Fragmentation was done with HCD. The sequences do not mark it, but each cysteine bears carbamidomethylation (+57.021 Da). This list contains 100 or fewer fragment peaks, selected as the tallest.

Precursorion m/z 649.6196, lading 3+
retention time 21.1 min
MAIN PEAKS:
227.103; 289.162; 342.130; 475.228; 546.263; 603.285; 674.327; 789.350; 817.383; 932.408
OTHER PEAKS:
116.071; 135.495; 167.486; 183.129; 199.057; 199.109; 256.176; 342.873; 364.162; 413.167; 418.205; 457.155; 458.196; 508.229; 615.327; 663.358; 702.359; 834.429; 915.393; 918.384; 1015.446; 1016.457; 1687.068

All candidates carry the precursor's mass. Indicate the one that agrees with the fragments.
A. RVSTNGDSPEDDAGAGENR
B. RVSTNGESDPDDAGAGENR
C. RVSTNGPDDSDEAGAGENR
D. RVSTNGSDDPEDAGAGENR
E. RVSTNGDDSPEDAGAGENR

Option D: RVSTNGSDDPEDAGAGENR.

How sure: almost certain
Peak assignments: 199.109 is PE-CO internal; 227.103 is PE internal; 256.176 is b_2; 289.162 is y_2; 342.130 is DPE internal; 413.167 is PEDA internal; 418.205 is y_3; 457.155 is DDPE internal; 458.196 is y_4-NH3; 475.228 is y_4; 508.229 is y_10^2+; 546.263 is y_5; 603.285 is y_6; 615.327 is b_6; 674.327 is y_7; 702.359 is b_7; 789.350 is y_8; 817.383 is b_8; 915.393 is b_9-NH3; 918.384 is y_9; 932.408 is b_9; 1015.446 is y_10; 1016.457 is y_10 isotope